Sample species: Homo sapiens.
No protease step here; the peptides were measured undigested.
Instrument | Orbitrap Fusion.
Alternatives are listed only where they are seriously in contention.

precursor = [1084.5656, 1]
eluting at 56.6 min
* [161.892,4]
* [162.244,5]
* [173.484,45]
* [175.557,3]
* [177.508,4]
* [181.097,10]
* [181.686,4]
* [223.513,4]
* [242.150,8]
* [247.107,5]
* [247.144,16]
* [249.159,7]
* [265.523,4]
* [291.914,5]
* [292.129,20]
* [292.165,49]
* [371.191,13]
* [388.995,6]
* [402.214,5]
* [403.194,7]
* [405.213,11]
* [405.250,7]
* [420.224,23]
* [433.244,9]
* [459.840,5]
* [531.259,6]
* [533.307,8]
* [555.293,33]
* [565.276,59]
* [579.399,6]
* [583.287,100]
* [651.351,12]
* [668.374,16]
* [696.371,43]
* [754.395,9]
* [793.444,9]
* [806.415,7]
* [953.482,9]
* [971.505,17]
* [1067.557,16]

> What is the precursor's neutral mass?
1083.558 Da; that is (m/z − 1.00728) times 1.

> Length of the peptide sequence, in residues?
Its length is 9 residues.

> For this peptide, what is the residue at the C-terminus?
That is leucine or isoleucine (L/I).

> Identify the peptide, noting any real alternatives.
GAYKYIQEL (99%)

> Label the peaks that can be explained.
793.44 = y(6); 292.13 = b(3); 420.22 = b(4); 583.29 = b(5); 696.37 = b(6); 371.19 = y(3)-18; 402.21 = b(4)-18; 403.19 = b(4)-17; 565.28 = b(5)-18; 806.42 = b(7)-18; 555.29 = a(5); 668.37 = a(6); 242.15 = internal-IQ; 292.17 = internal-YK; 405.21 = internal-YIQ; 405.25 = internal-KYI; 533.31 = internal-KYIQ

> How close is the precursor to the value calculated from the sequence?
m/z (calc) = 1084.5673; error = -1.6 ppm.

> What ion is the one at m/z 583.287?
The peak at m/z 583.287 is the ion b(5), which here means the first 5 residues (GAYKY), charge 1+.

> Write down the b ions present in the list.
b3, b4, b5 and b6.

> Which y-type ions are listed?
y6.